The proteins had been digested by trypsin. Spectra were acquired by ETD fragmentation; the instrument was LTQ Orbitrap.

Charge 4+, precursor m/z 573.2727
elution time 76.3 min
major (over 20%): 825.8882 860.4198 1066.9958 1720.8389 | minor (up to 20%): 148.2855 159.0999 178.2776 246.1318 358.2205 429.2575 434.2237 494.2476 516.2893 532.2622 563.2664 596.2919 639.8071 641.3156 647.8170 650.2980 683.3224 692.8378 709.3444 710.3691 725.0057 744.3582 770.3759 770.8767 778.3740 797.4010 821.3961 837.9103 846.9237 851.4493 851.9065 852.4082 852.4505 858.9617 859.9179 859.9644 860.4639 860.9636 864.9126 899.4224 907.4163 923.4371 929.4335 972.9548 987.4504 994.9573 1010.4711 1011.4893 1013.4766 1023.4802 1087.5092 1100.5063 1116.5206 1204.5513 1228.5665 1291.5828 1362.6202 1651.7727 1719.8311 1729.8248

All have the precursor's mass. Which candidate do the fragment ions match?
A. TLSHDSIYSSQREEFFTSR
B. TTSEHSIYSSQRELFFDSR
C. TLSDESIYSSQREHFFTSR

TLSDESIYSSQREHFFTSR, option C.

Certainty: near certain
Matched peaks: 825.8882 -> c(14)++, 1066.9958 -> c(18)++, 641.3156 -> z(5), 864.9126 -> z(14)++, 929.4335 -> z(15)++, 563.2664 -> c(5), 692.8378 -> c(12)++, 434.2237 -> c(4), 159.0999 -> z(1), 899.4224 -> c(15)++, 907.4163 -> z(7), 494.2476 -> z(4), 778.3740 -> z(6), 725.0057 -> z(18)+++, 821.3961 -> z(13)++, 1023.4802 -> c(17)++, 639.8071 -> z(10)++, 246.1318 -> z(2), 1729.8248 -> z(14)+H, 1013.4766 -> c(9), 596.2919 -> z(9)++, 650.2980 -> c(6), 972.9548 -> c(16)++, 532.2622 -> z(8)++, 683.3224 -> z(11)++, 1100.5063 -> c(10), 923.4371 -> y(7), 1228.5665 -> c(11)